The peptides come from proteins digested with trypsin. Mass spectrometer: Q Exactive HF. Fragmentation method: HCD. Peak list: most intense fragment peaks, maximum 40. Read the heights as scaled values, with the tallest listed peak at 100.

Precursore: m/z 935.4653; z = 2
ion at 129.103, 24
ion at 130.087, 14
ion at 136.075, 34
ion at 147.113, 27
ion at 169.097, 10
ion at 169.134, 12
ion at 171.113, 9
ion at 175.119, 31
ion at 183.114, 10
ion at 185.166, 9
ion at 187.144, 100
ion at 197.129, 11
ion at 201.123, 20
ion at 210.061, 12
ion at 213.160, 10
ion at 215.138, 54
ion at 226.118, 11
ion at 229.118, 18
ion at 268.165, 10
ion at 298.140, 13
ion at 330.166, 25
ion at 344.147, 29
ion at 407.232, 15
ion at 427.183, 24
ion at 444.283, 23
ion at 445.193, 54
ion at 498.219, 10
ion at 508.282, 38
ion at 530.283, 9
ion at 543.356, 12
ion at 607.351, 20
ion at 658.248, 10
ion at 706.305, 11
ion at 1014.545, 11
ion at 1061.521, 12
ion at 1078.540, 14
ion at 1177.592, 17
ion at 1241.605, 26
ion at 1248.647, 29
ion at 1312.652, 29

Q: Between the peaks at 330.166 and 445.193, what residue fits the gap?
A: Peak-to-peak difference 115.027; matches aspartate (D), residue mass 115.027.

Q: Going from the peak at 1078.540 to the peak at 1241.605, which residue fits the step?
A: Difference 163.065, in line with tyrosine (Y) (residue mass 163.063).

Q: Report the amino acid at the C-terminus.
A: K = lysine.

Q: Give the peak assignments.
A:
- 147.113: y1+ +K
- 407.232: y3+ +M(ox)L
- 508.282: y4+ +T
- 607.351: y5+ +V
- 1078.540: y9+
- 1241.605: y10+ +Y
- 1312.652: y11+ +A
- 215.138: b2+ +TL
- 330.166: b3+ +D
- 445.193: b4+ +D
- 129.103: y1-H2O+
- 130.087: y1-NH3+
- 444.283: y4-CH4SO+
- 1014.545: y9-CH4SO+
- 1061.521: y9-NH3+
- 1248.647: y11-CH4SO+
- 197.129: b2-H2O+
- 427.183: b4-H2O+
- 187.144: a2+
- 183.114: internal-VT-H2O
- 201.123: internal-VT
- 229.118: internal-LD
- 344.147: internal-LDD
- 136.075: immonium Y

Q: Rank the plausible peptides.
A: TLDDIAYQDEVVTM(ox)LK [firm, 99%]

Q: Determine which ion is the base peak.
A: At m/z 187.144 the ion is a2+, which denotes the first 2 residues (TL), charge 1+, minus CO.

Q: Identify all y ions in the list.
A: y1, y3, y4, y5, y9, y10 and y11.

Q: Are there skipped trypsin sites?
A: No.